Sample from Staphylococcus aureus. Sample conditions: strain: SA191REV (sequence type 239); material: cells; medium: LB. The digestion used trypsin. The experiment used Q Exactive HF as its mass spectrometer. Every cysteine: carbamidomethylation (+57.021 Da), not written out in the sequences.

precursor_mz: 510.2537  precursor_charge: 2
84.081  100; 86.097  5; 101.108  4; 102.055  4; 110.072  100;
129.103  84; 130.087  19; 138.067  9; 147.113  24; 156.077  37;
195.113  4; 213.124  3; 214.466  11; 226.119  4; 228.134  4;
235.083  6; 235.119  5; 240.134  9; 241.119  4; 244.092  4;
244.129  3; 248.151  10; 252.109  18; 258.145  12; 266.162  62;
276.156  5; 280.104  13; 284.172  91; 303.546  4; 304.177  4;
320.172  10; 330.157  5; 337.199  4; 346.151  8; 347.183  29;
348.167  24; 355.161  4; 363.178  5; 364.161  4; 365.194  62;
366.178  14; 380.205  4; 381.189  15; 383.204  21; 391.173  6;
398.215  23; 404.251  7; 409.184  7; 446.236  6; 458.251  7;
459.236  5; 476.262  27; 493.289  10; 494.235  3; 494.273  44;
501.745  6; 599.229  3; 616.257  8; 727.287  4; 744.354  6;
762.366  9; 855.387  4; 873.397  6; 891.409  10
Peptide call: KENEDKEK, probability 90%
Mods: none
Elemental formula: C41H70N12O18
Backbone bonds with an ion: 5 of 7
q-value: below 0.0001
Neutral mass: 1018.493 Da
Assignments:
84.081  100 immonium K-NH3; 86.097  5 unassigned; 101.108  4 a1; 102.055  4 immonium E; 110.072  100 unassigned;
129.103  84 y1-H2O; 130.087  19 y1-NH3; 138.067  9 unassigned; 147.113  24 y1; 156.077  37 unassigned;
195.113  4 unassigned; 213.124  3 unassigned; 214.466  11 unassigned; 226.119  4 unassigned; 228.134  4 unassigned;
235.083  6 unassigned; 235.119  5 unassigned; 240.134  9 b2-H2O; 241.119  4 b2-NH3; 244.092  4 unassigned;
244.129  3 unassigned; 248.151  10 unassigned; 252.109  18 unassigned; 258.145  12 b2; 266.162  62 unassigned;
276.156  5 y2; 280.104  13 unassigned; 284.172  91 unassigned; 303.546  4 unassigned; 304.177  4 unassigned;
320.172  10 unassigned; 330.157  5 unassigned; 337.199  4 unassigned; 346.151  8 unassigned; 347.183  29 unassigned;
348.167  24 unassigned; 355.161  4 b3-NH3; 363.178  5 unassigned; 364.161  4 unassigned; 365.194  62 unassigned;
366.178  14 unassigned; 380.205  4 unassigned; 381.189  15 unassigned; 383.204  21 unassigned; 391.173  6 unassigned;
398.215  23 unassigned; 404.251  7 y3; 409.184  7 unassigned; 446.236  6 unassigned; 458.251  7 unassigned;
459.236  5 unassigned; 476.262  27 unassigned; 493.289  10 unassigned; 494.235  3 unassigned; 494.273  44 unassigned;
501.745  6 parent-NH3++; 599.229  3 b5-NH3; 616.257  8 b5; 727.287  4 unassigned; 744.354  6 b6;
762.366  9 y6; 855.387  4 b7-H2O; 873.397  6 b7; 891.409  10 y7